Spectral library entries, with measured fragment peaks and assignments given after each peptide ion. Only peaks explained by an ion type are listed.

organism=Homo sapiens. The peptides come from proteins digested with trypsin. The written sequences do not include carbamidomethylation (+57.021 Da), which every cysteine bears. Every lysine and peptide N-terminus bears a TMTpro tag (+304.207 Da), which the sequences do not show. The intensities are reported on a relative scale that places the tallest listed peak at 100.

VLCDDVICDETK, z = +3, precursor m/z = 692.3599
1120.604 (9) <b7 13C>
1119.601 (7) <b7>
1006.517 (33) <b6>
978.522 (8) <a6>
956.465 (10) <y5>
907.449 (100) <b5>
796.434 (13) <y4>
792.423 (10) <b4>
778.426 (4) <y4-H2O>
681.409 (11) <y3>
677.396 (4) <b3>
663.399 (6) <y3-H2O>
552.366 (19) <y2>
517.365 (23) <b2>
451.318 (20) <y1>
405.107 (5) <int CDE>
404.282 (31) <b1>
391.091 (6) <int CDD>
376.287 (5) <a1>
305.213 (8) <tag ion>
276.064 (17) <int CD>
274.121 (3) <int LC>
248.069 (3) <int CD-CO>
Match probability: 0.99

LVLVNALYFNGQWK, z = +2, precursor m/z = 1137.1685
936.516 (13) <y5>
914.596 (29) <b6>
843.557 (17) <b5>
822.481 (13) <y4>
729.520 (23) <b4>
630.450 (52) <b3>
517.366 (59) <b2>
451.319 (38) <y1>
418.298 (100) <b1>
390.303 (26) <a1>
305.214 (35) <tag ion>
Match probability: 0.99

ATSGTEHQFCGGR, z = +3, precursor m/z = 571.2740
1337.569 (33) <y12 13C>
1336.566 (27) <y12>
1319.553 (8) <y12-H2O 13C>
1318.557 (5) <y12-H2O>
1236.521 (31) <y11 13C>
1235.519 (26) <y11>
1218.504 (7) <y11-NH3>
1217.510 (6) <y11-H2O>
1149.490 (23) <y10 13C>
1148.486 (20) <y10>
1131.469 (5) <y10-NH3>
1130.478 (3) <y10-H2O>
1091.466 (7) <y9>
990.419 (17) <y8>
973.406 (5) <y8-H2O 13C>
972.408 (5) <y8-H2O>
861.377 (63) <y7>
851.441 (85) <b6>
844.350 (9) <y7-NH3>
833.431 (16) <b6-H2O>
823.446 (26) <a6>
724.318 (98) <y6>
722.399 (42) <b5>
707.292 (39) <y6-NH3>
704.389 (17) <b5-H2O>
694.404 (19) <a5>
621.351 (40) <b4>
603.340 (3) <b4-H2O>
596.260 (100) <y5>
593.357 (4) <a4>
579.233 (9) <y5-NH3>
564.330 (18) <b3>
559.285 (4) <b8^2 13C>
558.782 (3) <b8^2>
546.320 (7) <b3-H2O>
536.337 (3) <a3>
494.754 (6) <b7^2>
477.298 (22) <b2>
459.287 (5) <b2-H2O>
449.191 (32) <y4>
436.164 (3) <int QFC>
432.165 (14) <y4-NH3>
431.192 (10) <y7^2>
376.251 (32) <b1>
348.256 (5) <a1>
308.106 (6) <int FC>
305.213 (7) <tag ion>
289.161 (19) <y3>
276.133 (3) <int QF>
275.080 (4) <int CGG>
272.134 (7) <y3-NH3>
267.108 (8) <int EH>
266.124 (14) <int HQ>
249.097 (13) <int EH-H2O>
248.138 (4) <int QF-CO>
218.059 (4) <int CG>
215.113 (4) <y2-NH3>
175.118 (16) <y1>
158.092 (16) <y1-NH3>
Match probability: 0.99

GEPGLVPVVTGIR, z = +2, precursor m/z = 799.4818
1236.729 (6) <y12>
1107.687 (100) <y11>
1090.666 (6) <y11-NH3>
1010.635 (6) <y10>
953.616 (3) <y9>
857.504 (30) <b6>
841.532 (6) <y8 13C>
840.529 (6) <y8>
829.509 (5) <a6>
758.436 (26) <b5>
741.461 (29) <y7>
730.440 (9) <a5>
724.433 (10) <y7-NH3>
645.351 (9) <b4>
567.349 (4) <int PVVTGI>
563.354 (3) <int PGLVPV>
545.340 (3) <y5>
491.277 (27) <b2>
463.282 (14) <a2>
454.265 (6) <int PVVTG>
446.271 (4) <y4>
429.244 (6) <y4-NH3>
397.244 (3) <int PVVT>
367.233 (7) <int PGLV>
362.235 (15) <b1>
345.223 (3) <y3>
334.240 (4) <a1>
305.213 (21) <tag ion>
296.196 (6) <int VPV>
268.165 (9) <int PGL>
175.118 (12) <y1>
158.092 (3) <y1-NH3>
Match probability: 0.99